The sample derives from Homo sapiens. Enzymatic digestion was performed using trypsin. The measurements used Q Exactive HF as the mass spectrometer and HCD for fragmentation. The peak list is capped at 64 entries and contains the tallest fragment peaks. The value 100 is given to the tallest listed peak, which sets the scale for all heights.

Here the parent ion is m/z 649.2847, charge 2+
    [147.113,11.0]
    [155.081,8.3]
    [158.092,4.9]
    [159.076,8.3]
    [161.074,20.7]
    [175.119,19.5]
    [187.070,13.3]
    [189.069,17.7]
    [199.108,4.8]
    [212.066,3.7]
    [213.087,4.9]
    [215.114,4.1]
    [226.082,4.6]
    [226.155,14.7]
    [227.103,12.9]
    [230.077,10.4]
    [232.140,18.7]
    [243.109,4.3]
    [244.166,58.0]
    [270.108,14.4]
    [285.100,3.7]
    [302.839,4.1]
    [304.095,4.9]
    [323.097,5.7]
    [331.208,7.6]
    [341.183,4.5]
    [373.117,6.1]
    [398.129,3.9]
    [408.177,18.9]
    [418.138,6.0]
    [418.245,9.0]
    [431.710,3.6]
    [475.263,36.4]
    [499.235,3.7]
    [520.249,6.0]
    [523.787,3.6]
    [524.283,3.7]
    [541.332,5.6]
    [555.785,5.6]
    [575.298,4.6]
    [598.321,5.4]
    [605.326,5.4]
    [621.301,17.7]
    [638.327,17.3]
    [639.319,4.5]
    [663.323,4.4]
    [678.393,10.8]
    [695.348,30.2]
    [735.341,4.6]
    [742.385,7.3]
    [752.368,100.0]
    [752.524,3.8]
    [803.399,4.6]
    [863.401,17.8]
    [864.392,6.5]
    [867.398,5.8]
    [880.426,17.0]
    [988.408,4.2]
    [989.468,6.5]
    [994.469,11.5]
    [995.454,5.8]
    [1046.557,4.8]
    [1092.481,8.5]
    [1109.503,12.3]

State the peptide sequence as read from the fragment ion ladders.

For precursor m/z 649.2847 and charge 2+: neutral mass 1296.555 Da.

Series: y; read from: C-terminus; start: water plus a proton (19.018):
y1 175.119: +156.101 = R
y2 232.140: +57.021 = G
y3 331.208: +99.068 = V
y4 418.245: +87.037 = S
y5 475.263: +57.018 = G
y6 638.327: +163.064 = Y
y7 695.348: +57.021 = G
y8 752.368: +57.020 = G
y9 880.426: +128.058 = Q
y10 994.469: +114.043 = N
y11 1109.503: +115.034 = D
Gap between the last y ion and the whole peptide (MH+): 188.06 = possibly G + M

From a start of one proton (1.007), the b ions read from the N-terminal end:
b2 189.069: +188.062 = possibly G + M, or S + T
b3 304.095: +115.026 = D
b4 418.138: +114.043 = N

What the steps support is [gap 188.062]DNQGGYGSVGR; they leave the rest open.

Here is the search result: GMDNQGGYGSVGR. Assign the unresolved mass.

188.062 Da is GM, whose residues add up to 188.062.
Calculated mass 1296.552 Da; observed 1296.555 Da.

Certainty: confident, 99%
Labelled peaks:
mz,ion
175.12,y1
232.14,y2
331.21,y3
418.25,y4
475.26,y5
638.33,y6
695.35,y7
752.37,y8
880.43,y9
994.47,y10
1109.50,y11
189.07,b2
304.10,b3
418.14,b4
158.09,y1-NH3
215.11,y2-NH3
621.30,y6-NH3
735.34,y8-NH3
863.40,y9-NH3
431.71,y9-H2O^2
1092.48,y11-NH3
161.07,a2
230.08,internal DN
243.11,internal NQ